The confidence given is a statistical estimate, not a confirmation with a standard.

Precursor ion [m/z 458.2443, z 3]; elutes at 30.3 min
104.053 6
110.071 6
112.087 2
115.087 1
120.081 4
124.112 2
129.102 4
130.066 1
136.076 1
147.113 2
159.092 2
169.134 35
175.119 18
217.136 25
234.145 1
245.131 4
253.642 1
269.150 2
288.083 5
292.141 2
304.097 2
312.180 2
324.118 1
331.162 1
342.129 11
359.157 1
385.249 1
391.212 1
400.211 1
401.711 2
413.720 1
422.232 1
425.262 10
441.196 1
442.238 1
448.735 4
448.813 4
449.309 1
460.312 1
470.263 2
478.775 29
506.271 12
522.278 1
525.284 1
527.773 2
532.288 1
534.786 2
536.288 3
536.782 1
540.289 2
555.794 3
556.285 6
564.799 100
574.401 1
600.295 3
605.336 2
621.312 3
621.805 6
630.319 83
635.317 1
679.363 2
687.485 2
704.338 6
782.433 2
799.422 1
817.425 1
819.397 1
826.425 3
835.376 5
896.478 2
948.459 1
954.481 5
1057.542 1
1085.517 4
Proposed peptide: LMGDLFRDLHR (very strong)
Bonds covered: 9 of 10
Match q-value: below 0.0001
Protein: ABC transporter related (Amuc_0335, B2UMW8)
Protein positions: 181-191
Protein's organism: Akkermansia muciniphila
Neutral mass: 1371.711 Da
Order taken from the database: F6-R7
Peaks accounted for: imm M (104.05); imm H (110.07); imm R-NH3 (112.09); imm F (120.08); y1 (175.12); a2 (217.14); b2 (245.13); MGD internal (304.10); y2 (312.18); y6-NH3(2+) (413.72); y6(2+) (422.23); y3 (425.26); y7-NH3(2+) (470.26); y7(2+) (478.78); y4-H2O (522.28); y8-NH3(2+) (527.77); DLFR internal (532.29); y8(2+) (536.29); y4 (540.29); y9-H2O(2+) (555.79); y9-NH3(2+) (556.29); y9(2+) (564.80); y10-H2O(2+) (621.31); y10-NH3(2+) (621.81); y10(2+) (630.32); y5-NH3 (679.36); y6-NH3 (826.43); b8 (948.46)

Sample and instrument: The biological material was derived from Akkermansia muciniphila ATCC BAA-835. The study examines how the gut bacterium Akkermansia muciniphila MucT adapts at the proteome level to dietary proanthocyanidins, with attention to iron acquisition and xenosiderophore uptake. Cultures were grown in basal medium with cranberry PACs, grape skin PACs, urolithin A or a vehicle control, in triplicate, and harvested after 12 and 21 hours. The sample: strain: MucT (ATCC BAA-835); material: cells; medium: basal medium; treatment: vehicle control; time: 12 h. Proteins were proteolysed with trypsin. Data were collected with HCD fragmentation on Orbitrap Exploris 480.